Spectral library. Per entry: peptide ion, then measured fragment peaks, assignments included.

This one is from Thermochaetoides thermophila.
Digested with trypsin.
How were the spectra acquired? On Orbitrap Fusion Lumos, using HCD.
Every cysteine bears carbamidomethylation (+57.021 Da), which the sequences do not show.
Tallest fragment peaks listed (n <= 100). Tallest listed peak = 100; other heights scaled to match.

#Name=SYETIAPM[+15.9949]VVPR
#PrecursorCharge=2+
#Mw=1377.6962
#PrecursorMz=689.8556
#mass, rel. int., ion
187.144, 3, internal TI-CO
192.200, 2, 
203.103, 3, internal ET-CO
207.113, 8, 
213.087, 7, internal ET-H2O
215.139, 5, internal TI
221.285, 2, 
223.108, 90, a(2)+
228.098, 5, 
228.607, 3, 
230.169, 3, 
230.981, 2, 
231.098, 7, internal ET
235.107, 6, 
235.711, 2, 
251.103, 48, b(2)+
255.146, 3, y(2)-NH3+
272.172, 27, y(2)+
293.113, 4, internal YE
298.176, 3, 
301.187, 6, 
326.171, 11, 
355.221, 3, 
357.702, 16, y(6)++
359.319, 2, 
359.950, 3, 
371.241, 8, y(3)+
376.150, 6, internal YET-H2O
379.235, 3, 
380.145, 14, b(3)+
388.218, 4, 
393.219, 3, y(7)++
394.163, 3, internal YET
413.930, 3, 
414.198, 3, 
443.232, 4, internal PM[+15.9949]VV
444.344, 2, 
445.172, 7, 
447.488, 3, 
461.321, 3, 
463.182, 29, b(4)-H2O+
481.193, 15, b(4)+
510.088, 3, 
514.268, 3, 
534.220, 4, 
548.271, 4, 
558.255, 5, 
576.267, 14, b(5)-H2O+
580.252, 3, 
647.244, 3, 
647.306, 6, b(6)-H2O+
650.398, 46, y(6)-CH4SO+
659.311, 3, 
680.851, 5, prec-H2O++
714.396, 91, y(6)+
721.435, 53, y(7)-CH4SO+
721.502, 4, 
750.376, 3, 
785.433, 100, y(7)+
834.518, 18, y(8)-CH4SO+
851.420, 5, 
898.517, 33, y(8)+
935.566, 28, y(9)-CH4SO+
964.503, 3, 
999.564, 32, y(9)+
1011.037, 3, 
1040.519, 3, 
1042.273, 3, 
1064.609, 18, y(10)-CH4SO+
1110.598, 5, y(10)-H2O+
1128.607, 21, y(10)+
1137.531, 3, 
1356.710, 3, 
Match probability: 99%

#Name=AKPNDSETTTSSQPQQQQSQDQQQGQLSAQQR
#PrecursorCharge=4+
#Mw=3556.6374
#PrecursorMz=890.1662
#mass, rel. int., ion
186.087, 9, internal QG
193.848, 4, 
200.139, 15, b(2)+
216.098, 7, internal SQ
226.118, 20, internal QP
239.113, 5, 
240.097, 12, 
244.093, 7, internal QD
257.124, 16, internal QQ
267.505, 5, 
283.174, 4, 
291.633, 4, 
303.177, 14, y(2)+
308.131, 5, 
312.385, 5, 
327.130, 13, internal PND
331.125, 6, internal SQD
354.177, 20, internal QPQ
368.157, 6, 
404.176, 8, internal TSSQ
431.237, 12, y(3)+
444.256, 5, 
459.187, 6, 
482.236, 13, internal QPQQ
499.262, 7, y(9)-H2O++
502.273, 32, y(4)+
513.239, 6, internal QQQQ
514.235, 7, b(10)-H2O++
563.290, 8, y(10)-H2O++
577.020, 6, 
587.243, 11, 
589.305, 100, y(5)+
593.273, 8, 
610.294, 12, internal PQQQQ
627.320, 6, y(11)-H2O++
702.389, 64, y(6)+
715.300, 6, 
724.323, 6, b(7)-H2O+
727.295, 6, 
732.311, 5, 
742.336, 8, b(7)+
745.299, 5, 
792.263, 5, 
807.374, 7, 
812.379, 5, 
825.383, 11, 
827.361, 5, 
828.339, 7, 
830.447, 19, y(7)+
843.384, 11, b(8)+
870.442, 10, y(8)-NH3+
887.468, 98, y(8)+
937.360, 5, 
940.408, 12, 
944.438, 9, b(9)+
945.423, 5, 
976.548, 5, 
998.500, 13, y(9)-NH3+
1012.611, 7, 
1015.526, 38, y(9)+
1017.513, 6, 
1045.480, 17, b(10)+
1051.457, 5, 
1068.475, 9, 
1097.512, 13, y(19)-NH3++
1106.027, 13, y(19)++
1106.526, 24, y(19)++ 13C
1109.531, 7, 
1114.482, 6, 
1126.564, 6, y(10)-NH3+
1143.585, 14, y(10)+
1148.467, 12, 
1196.524, 10, 
1199.998, 5, 
1201.532, 6, b(12)-H2O+
1219.543, 7, b(12)+
1271.647, 5, y(11)+
1272.635, 7, 
1311.579, 7, 
1329.590, 11, b(13)-H2O+
1347.600, 42, b(13)+
1497.049, 5, 
Match probability: 99%

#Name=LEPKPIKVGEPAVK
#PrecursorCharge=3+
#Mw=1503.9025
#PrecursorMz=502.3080
#mass, rel. int., ion
183.149, 12, internal PI-CO
197.128, 4, 
211.108, 8, 
211.144, 7, internal PI
215.139, 100, a(2)+
218.150, 1, 
226.107, 1, 
226.155, 51, internal PK
229.118, 8, 
239.095, 2, 
242.187, 2, internal IK
243.134, 55, b(2)+
246.181, 7, y(2)+
254.150, 2, 
262.139, 2, 
268.165, 4, internal PAV
282.697, 4, 
286.177, 1, 
299.062, 18, 
300.155, 13, 
323.208, 1, internal PKP
332.231, 6, 
335.215, 1, 
339.239, 15, internal KPI
344.976, 2, 
350.206, 4, y(7)++
355.162, 2, internal GEPA
359.028, 3, 
367.234, 6, 
391.759, 1, 
399.224, 1, 
405.741, 2, y(8)-NH3++
408.298, 2, 
414.246, 2, 
414.271, 23, y(4)+
414.755, 4, 
415.037, 7, 
420.209, 3, 
420.298, 2, 
421.599, 37, y(12)+++
421.900, 1, 
425.263, 2, 
430.231, 1, 
436.292, 5, internal PKPI
438.308, 5, internal PIKV
444.288, 2, b(8)-H2O++
446.268, 1, 
454.230, 5, 
458.610, 7, 
458.944, 7, 
467.333, 1, internal KPIK
470.795, 3, y(9)++
473.791, 1, 
490.301, 4, 
495.812, 1, 
509.308, 5, 
519.321, 90, y(10)++
525.304, 2, y(5)-H2O+
543.313, 3, y(5)+
544.846, 2, 
547.325, 3, b(5)-H2O+
553.297, 3, 
558.842, 7, 
564.387, 13, internal PKPIK
574.862, 2, 
582.323, 3, y(6)-H2O+
583.369, 13, y(11)++
598.799, 1, 
600.335, 43, y(6)+
605.289, 19, 
622.891, 1, y(12)-H2O++
624.372, 7, internal PIKVGE
630.372, 2, b(12)++
631.895, 92, y(12)++
645.446, 3, 
663.456, 7, internal PKPIKV
666.411, 2, 
669.423, 1, 
675.420, 2, 
678.416, 2, b(6)+
681.392, 3, y(7)-H2O+
687.411, 11, y(13)-H2O++
696.417, 4, y(13)++
699.403, 32, y(7)+
704.355, 14, 
720.480, 1, 
775.395, 11, 
792.463, 4, 
797.377, 1, 
806.513, 3, b(7)+
810.496, 1, 
827.498, 21, y(8)+
849.519, 8, 
863.538, 1, 
891.529, 10, 
940.581, 5, y(9)+
1017.610, 6, 
1019.621, 4, y(10)-H2O+
1037.634, 75, y(10)+
1116.676, 7, 
Match probability: 99%

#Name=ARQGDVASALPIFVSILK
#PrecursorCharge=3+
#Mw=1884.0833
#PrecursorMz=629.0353
#mass, rel. int., ion
183.149, 17, internal LP-CO
190.624, 2, 
211.144, 10, internal LP
238.899, 2, 
260.197, 4, y(2)+
300.167, 5, 
322.197, 2, 
324.227, 2, internal LPI
343.053, 2, 
358.212, 11, internal PIF
370.195, 3, 
377.002, 2, 
384.095, 2, 
384.193, 20, b(8)-H2O++
393.198, 5, b(8)++
405.716, 5, 
419.403, 3, 
419.711, 12, b(9)-H2O++
428.719, 4, b(9)++
429.284, 5, 
431.490, 2, 
454.904, 3, 
457.281, 8, internal PIFV
458.796, 18, y(8)++
460.312, 9, y(4)+
469.284, 3, 
490.592, 2, 
526.302, 5, 
528.252, 10, b(5)+
540.317, 4, 
544.313, 8, internal PIFVS
559.381, 8, y(5)+
627.320, 8, b(6)+
639.385, 12, 
657.397, 7, internal PIFVSI
668.312, 4, 
696.341, 3, 
698.356, 10, b(7)+
706.449, 27, y(6)+
716.414, 3, 
752.469, 4, 
767.378, 25, b(8)-H2O+
771.481, 3, 
785.390, 10, b(8)+
819.531, 9, y(7)+
828.431, 17, a(9)+
838.414, 4, b(9)-H2O+
856.426, 73, b(9)+
916.585, 100, y(8)+
941.514, 18, a(10)+
945.895, 3, 
969.510, 31, b(10)+
1029.662, 5, y(9)+
1649.932, 3, 
1879.347, 3, 
Match probability: 99%